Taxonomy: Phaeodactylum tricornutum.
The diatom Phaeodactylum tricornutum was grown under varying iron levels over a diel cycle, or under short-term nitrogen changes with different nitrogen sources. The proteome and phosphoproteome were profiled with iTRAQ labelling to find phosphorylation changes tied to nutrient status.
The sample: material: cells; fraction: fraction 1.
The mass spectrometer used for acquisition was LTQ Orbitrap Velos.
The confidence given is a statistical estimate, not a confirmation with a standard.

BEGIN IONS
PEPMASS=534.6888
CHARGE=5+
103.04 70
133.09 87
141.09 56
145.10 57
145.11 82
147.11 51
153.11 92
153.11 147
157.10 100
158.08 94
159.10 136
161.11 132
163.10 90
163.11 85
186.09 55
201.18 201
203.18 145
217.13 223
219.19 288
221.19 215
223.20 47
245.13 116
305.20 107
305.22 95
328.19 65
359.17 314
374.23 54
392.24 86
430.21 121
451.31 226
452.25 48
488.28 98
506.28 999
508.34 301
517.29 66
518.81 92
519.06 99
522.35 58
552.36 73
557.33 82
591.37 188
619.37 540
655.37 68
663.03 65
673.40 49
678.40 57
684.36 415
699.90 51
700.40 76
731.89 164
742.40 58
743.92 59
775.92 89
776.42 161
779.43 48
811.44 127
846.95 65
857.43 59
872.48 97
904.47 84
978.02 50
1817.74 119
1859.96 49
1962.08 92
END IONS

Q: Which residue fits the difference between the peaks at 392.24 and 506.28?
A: The gap amounts to 114.04; the matching residue is asparagine (N) at residue mass 114.04.

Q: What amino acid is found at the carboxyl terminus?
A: It is lysine (K).

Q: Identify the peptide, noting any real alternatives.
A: [iTRAQ8plex]-SNIPFNAASSSK[iTRAQ8plex]DSM[Oxidation]GK[iTRAQ8plex] (99%)

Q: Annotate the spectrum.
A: NA internal = 186.09; PF-CO internal = 217.13; PF internal = 245.13; whole tag = 305.22; y3++ = 328.19; PFN internal = 359.17; b1 = 392.24; PFNA internal = 430.21; y1 = 451.31; b2-H2O = 488.28; b2 = 506.28; y2 = 508.34; a3 = 591.37; b3 = 619.37; y3 = 655.37; y4-CH4SO = 678.40; y14+++ = 684.36; y4 = 742.40; y9-CH4SO++ = 743.92; y9++ = 775.92; y9++ M+1 = 776.42; y10-CH4SO++ = 779.43; y10++ = 811.44; y11++ = 846.95; y5 = 857.43

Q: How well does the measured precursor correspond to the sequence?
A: Theoretical m/z 534.6924; mass error -6.8 ppm.

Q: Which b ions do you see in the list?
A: b1, b2 and b3.

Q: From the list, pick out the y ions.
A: y1, y2, y3, y4, y5, y9, y10, y11 and y14.

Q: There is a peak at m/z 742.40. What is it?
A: The ion y4 gives the peak at m/z 742.40; it corresponds to the last 4 residues (SMGK), charge 1+.